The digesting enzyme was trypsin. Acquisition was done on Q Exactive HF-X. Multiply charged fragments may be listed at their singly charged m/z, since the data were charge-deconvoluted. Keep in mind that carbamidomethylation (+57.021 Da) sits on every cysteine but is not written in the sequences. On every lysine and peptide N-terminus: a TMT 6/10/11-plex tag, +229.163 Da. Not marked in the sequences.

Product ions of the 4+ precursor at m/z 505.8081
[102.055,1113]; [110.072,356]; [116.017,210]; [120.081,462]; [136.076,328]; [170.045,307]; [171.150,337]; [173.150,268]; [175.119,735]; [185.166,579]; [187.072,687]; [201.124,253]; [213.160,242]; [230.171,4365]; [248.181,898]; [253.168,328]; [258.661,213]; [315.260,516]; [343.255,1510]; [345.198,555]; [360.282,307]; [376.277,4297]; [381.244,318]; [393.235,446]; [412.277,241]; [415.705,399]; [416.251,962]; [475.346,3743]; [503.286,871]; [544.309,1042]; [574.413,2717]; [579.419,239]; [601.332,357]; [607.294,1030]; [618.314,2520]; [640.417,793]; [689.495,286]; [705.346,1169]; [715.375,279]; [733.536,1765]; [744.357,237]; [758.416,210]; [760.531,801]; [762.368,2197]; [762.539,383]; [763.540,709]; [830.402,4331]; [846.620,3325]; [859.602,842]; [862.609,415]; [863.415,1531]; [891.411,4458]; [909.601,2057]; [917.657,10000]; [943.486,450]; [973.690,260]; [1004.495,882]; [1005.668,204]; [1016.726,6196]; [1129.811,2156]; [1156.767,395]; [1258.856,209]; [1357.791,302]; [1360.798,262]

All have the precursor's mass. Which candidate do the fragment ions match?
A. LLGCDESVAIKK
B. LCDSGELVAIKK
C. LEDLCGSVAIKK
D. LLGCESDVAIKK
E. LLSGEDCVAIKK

B.

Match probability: 99%
Annotation: 917.657 y4; 1016.726 y5; 891.411 b6; 230.171 cleaved tag; 376.277 y1; 846.620 y3; 618.314 b3; 762.368 b5; 1129.811 y6; 733.536 y2; 863.415 a6; 343.255 b1; 705.346 b4; 102.055 imm. E; 1004.495 b7; 503.286 b2; 187.072 GE internal; 185.166 LV-CO internal; 315.260 a1; 213.160 LV internal; 744.357 b5-H2O; 1258.856 y7